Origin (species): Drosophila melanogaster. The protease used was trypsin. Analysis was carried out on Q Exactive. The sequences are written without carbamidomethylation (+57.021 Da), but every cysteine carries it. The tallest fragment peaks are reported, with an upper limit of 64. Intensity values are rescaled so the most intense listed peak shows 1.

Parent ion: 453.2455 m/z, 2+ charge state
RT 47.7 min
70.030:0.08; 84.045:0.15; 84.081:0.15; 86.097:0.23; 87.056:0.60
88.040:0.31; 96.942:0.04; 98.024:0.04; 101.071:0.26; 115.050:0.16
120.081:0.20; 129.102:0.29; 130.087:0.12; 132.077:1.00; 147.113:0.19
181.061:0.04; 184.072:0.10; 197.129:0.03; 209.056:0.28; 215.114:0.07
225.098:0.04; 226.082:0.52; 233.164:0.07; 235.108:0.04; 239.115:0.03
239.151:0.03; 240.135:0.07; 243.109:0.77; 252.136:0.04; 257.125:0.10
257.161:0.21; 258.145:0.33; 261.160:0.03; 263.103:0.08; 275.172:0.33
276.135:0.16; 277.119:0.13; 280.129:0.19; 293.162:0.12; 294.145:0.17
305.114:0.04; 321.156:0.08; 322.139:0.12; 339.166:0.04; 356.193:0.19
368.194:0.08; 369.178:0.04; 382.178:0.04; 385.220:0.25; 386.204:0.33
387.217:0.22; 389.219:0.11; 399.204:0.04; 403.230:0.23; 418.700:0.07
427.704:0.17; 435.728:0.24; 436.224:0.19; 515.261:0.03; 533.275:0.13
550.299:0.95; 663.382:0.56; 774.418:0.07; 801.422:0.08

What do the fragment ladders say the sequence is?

The precursor sits at m/z 453.2455 with charge 2+, so the neutral mass is 904.476 Da.

y ladder, starting at 19.018 for water plus a proton, read from the C-terminus:
y1 147.113: +128.095 = K
y2 275.172: +128.059 = Q
y3 403.230: +128.058 = Q
y4 550.299: +147.069 = F
y5 663.382: +113.083 = L/I
Subtract the last y ion from the whole peptide (MH+): 242.10 = a gap (could be N + Q, in either order)

Beginning at a proton (1.007), read the b ions from the N-terminus:
b2 243.109: +242.102 = a gap (could be N + Q, in either order)
b3 356.193: +113.084 = L/I

Result: {242.102}LFQQK, incomplete where a mass is shown. L is written for L/I.

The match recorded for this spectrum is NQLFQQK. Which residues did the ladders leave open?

242.102 Da is NQ, whose residues add up to 242.102.
Total: 904.477 Da calculated, 904.476 Da from the precursor.

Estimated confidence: 99%
Peak identities: y4+ at 550.299, b2+ at 243.109, a1+ at 87.056, y5+ at 663.382, b2-NH3+ at 226.082, y3-NH3+ at 386.204, y2-NH3+ at 258.145, y2+ at 275.172, y1-H2O+ at 129.102, imm. Q at 101.071, y3-H2O+ at 385.220, y3+ at 403.230, imm. L/I at 86.097, y2-H2O+ at 257.161, imm. F at 120.081, y1+ at 147.113, b3+ at 356.193, internal-FQ at 276.135, imm. Q-NH3 at 84.045, imm. K-NH3 at 84.081, y4-NH3+ at 533.275, y1-NH3+ at 130.087, internal-QLF at 389.219, internal-QQ at 257.125, a2+ at 215.114, internal-LF-CO at 233.164, y6-NH3+ at 774.418, b3-NH3+ at 339.166, b2-H2O+ at 225.098, internal-LF at 261.160